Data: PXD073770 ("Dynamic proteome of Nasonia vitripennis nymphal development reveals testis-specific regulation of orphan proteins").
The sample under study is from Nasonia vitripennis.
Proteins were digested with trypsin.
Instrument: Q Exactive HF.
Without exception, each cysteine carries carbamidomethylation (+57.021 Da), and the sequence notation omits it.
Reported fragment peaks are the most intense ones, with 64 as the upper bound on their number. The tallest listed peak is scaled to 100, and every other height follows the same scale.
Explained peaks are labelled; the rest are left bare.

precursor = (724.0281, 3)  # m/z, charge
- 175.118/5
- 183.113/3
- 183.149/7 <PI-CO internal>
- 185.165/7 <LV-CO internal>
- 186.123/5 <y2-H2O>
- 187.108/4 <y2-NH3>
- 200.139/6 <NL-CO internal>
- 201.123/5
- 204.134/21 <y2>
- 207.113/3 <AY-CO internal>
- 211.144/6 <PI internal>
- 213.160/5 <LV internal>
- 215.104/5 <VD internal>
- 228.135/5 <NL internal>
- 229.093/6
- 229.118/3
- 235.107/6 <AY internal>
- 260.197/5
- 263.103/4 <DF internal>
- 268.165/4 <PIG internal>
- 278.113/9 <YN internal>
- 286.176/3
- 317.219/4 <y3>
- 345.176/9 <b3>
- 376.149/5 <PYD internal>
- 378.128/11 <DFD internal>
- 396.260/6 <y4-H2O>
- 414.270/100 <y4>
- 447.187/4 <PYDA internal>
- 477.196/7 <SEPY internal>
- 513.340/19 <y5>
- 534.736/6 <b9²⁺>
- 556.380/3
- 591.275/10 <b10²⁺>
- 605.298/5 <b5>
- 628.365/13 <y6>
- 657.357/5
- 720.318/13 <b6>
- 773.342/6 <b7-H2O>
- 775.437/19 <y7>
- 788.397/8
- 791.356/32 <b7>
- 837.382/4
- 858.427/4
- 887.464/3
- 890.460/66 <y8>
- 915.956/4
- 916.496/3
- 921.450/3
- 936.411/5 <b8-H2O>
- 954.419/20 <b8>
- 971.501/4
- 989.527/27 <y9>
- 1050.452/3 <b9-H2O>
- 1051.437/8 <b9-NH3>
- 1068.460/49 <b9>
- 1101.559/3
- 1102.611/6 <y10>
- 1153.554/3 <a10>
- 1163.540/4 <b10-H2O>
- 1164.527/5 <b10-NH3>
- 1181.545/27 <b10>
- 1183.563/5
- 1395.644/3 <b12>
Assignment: KSEPYDAYNLVDFDVPIGK (99%)
Molecular formula: C100H148N22O32 | Calculated mass: 2169.0630 Da | Error: -0.2 ppm | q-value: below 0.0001 | Protein: Complex I-49kD (100114733, A0A7M6UFJ3) | Position in protein: 308-326 | Taxon: Nasonia vitripennis | Neutral mass: 2169.062 Da | Residues the ladder does not order: K1-E3, P4-Y5, G18-K19